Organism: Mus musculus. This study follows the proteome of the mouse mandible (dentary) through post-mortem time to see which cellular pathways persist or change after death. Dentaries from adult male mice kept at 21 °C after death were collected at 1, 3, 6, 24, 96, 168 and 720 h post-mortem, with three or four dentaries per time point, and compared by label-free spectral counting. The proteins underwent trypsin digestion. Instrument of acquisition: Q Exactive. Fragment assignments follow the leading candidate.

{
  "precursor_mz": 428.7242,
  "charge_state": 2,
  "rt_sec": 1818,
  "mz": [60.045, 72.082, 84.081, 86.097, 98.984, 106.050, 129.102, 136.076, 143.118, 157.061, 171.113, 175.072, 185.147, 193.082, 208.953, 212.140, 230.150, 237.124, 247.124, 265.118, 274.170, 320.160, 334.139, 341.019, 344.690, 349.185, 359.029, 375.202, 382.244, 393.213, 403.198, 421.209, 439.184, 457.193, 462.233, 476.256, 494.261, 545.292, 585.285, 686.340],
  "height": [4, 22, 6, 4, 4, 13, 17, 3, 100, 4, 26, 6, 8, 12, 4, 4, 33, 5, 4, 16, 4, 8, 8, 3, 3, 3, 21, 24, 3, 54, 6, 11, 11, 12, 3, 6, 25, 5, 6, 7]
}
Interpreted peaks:
106.050,y1
193.082,y2
457.193,y4
585.285,y5
686.340,y6
171.113,b2
175.072,y2-H2O
439.184,y4-H2O
382.244,b4-H2O
143.118,a2
212.140,TK-H2O internal
230.150,TK internal
237.124,YT-CO internal
265.118,YT internal
375.202,TKY-H2O internal
393.213,TKY internal
494.261,TKYT internal
60.045,immonium S
72.082,immonium V
84.081,immonium K-NH3
136.076,immonium Y
Possible peptides:
- AVTKYTSS	very high
Modified residues: none
Bond coverage: 5 of 7
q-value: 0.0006
Precursor neutral mass: 855.434 Da
Peptide ends: one end was not made by the enzyme
Order taken from the database: A1-V2, Y5-T6